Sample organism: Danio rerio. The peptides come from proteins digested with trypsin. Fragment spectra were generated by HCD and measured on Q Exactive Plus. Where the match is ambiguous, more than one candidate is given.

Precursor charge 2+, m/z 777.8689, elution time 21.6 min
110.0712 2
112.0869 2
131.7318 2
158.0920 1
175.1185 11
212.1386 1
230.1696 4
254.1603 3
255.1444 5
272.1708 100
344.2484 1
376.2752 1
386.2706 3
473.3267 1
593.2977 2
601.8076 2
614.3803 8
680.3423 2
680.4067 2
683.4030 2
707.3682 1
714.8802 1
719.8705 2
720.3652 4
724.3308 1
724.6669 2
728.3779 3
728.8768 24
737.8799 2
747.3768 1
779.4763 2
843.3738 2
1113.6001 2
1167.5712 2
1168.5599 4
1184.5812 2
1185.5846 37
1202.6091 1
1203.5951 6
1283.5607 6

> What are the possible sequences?
[+229.1629]-RLDS[+79.9663]INC[+57.0215]DPR (high, 99%)

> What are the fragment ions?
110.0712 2 ?
112.0869 2 immonium R-NH3
131.7318 2 ?
158.0920 1 y1-NH3
175.1185 11 y1
212.1386 1 ?
230.1696 4 cleaved tag
254.1603 3 y2-H2O
255.1444 5 y2-NH3
272.1708 100 y2
344.2484 1 ?
376.2752 1 ?
386.2706 3 b1
473.3267 1 ?
593.2977 2 b8-H3PO4++
601.8076 2 ?
614.3803 8 b3
680.3423 2 ?
680.4067 2 ?
683.4030 2 b4-H3PO4
707.3682 1 ?
714.8802 1 ?
719.8705 2 ?
720.3652 4 ?
724.3308 1 ?
724.6669 2 ?
728.3779 3 ?
728.8768 24 p-H3PO4++
737.8799 2 ?
747.3768 1 ?
779.4763 2 ?
843.3738 2 y7-H3PO4
1113.6001 2 ?
1167.5712 2 ?
1168.5599 4 ?
1184.5812 2 ?
1185.5846 37 b8-H3PO4
1202.6091 1 ?
1203.5951 6 ?
1283.5607 6 b8

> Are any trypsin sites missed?
Uncut after R1; total 1.

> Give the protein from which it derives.
Nectin cell adhesion molecule 4b (nectin4b, A0A0R4ICR1), residues 386 to 395.